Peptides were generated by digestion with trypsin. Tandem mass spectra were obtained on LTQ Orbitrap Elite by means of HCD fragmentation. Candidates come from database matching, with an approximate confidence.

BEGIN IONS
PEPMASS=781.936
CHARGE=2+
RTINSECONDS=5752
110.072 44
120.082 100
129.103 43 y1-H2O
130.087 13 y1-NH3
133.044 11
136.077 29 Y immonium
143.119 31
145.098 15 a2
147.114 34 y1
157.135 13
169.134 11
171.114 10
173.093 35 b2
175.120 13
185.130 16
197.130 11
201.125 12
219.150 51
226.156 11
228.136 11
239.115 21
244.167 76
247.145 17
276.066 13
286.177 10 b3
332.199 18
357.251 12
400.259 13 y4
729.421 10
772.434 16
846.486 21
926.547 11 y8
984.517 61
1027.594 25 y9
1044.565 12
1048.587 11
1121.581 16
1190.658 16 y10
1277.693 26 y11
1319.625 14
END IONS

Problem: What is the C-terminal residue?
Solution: Lysine, K.

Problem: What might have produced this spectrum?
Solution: TALSYTQELRPGVK [very strong, 99%]

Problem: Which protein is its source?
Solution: Mitochondrial outer membrane protein porin (POR1, P83781), residues 242 to 255.